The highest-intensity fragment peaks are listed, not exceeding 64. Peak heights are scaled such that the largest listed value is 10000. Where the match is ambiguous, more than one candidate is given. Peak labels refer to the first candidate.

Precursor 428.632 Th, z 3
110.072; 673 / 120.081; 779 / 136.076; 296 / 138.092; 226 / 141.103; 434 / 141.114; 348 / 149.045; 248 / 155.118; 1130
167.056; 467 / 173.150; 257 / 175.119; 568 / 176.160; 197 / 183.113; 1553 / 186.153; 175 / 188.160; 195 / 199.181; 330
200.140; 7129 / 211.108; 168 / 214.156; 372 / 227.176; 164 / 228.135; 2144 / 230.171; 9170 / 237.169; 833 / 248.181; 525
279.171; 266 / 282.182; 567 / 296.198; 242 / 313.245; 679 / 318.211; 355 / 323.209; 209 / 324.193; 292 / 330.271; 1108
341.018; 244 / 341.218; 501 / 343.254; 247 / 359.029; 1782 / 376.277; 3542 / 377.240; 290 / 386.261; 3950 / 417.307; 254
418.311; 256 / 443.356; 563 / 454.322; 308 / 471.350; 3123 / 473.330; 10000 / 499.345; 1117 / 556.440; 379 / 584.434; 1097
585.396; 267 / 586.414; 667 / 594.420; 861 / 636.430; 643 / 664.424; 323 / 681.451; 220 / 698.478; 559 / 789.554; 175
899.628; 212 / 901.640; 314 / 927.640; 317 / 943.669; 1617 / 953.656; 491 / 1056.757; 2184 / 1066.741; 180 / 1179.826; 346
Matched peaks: b2-H2O++ 227.18, intact tag 230.17, y2++ 237.17, internal-NIL 341.22, y1 376.28, a2 443.36, b2-NH3 454.32, b2 471.35, y2 473.33, b3 585.40, y3 586.41, b4-NH3 681.45, b4 698.48
First choice: LK(tmt)NILPK(tmt)
Est. probability: 45%
Alternative assignments: LK(tmt)NLIPK(tmt) (45%)
Neutral mass: 1282.874 Da

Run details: Species of origin: Homo sapiens. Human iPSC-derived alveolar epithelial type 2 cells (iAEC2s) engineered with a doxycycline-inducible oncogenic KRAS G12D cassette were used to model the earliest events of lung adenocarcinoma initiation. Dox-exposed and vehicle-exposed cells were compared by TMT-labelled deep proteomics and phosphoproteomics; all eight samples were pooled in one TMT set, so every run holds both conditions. Experimental condition: strain: iPSC line with NKX2-1 GFP and SFTPC tdTomato reporters; material: iPSC-derived alveolar epithelial type 2 cells; genotype: doxycycline-inducible KRAS G12D in AAVS1; extract: whole proteome; tmt mix: doxycycline vs vehicle. The digest was prepared with trypsin. Spectrometer: Q Exactive HF-X. Fragments with a clear isotope pattern were recalculated as singly charged ions.